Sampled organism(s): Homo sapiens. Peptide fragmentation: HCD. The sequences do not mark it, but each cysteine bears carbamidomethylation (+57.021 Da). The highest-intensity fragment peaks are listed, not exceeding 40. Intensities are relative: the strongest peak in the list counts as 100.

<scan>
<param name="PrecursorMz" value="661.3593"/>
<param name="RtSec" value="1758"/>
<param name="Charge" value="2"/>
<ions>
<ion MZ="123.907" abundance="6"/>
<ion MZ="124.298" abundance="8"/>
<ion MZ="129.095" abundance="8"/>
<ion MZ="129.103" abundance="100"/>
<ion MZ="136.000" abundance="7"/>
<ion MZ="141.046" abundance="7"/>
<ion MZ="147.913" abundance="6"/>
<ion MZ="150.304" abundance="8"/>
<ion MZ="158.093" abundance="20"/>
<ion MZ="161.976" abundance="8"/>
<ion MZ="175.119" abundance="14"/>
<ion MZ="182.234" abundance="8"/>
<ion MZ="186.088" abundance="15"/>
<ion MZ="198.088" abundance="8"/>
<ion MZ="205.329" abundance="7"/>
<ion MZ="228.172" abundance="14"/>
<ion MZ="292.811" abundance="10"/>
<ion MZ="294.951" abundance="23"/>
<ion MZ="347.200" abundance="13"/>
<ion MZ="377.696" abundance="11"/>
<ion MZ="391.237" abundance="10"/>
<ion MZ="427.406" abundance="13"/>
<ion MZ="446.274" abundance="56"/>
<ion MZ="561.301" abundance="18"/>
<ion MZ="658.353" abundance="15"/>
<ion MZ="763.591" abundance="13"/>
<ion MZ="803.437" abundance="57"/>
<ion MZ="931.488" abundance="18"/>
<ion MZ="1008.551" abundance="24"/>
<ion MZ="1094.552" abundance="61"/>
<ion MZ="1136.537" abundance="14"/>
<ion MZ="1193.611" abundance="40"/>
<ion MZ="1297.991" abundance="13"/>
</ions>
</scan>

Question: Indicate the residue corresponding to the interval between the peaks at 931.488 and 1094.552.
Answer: Between the peaks lies a gap of 163.064, matching tyrosine (Y), for which the residue mass is 163.063.

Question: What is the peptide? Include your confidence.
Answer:
1. KVYEQLDVTAR (99%)

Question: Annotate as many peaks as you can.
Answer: 158.09 = y1-NH3+, 175.12 = y1+, 228.17 = b2+, 391.24 = b3+, 446.27 = y4+, 561.30 = y5+, 931.49 = y8+, 1094.55 = y9+, 1193.61 = y10+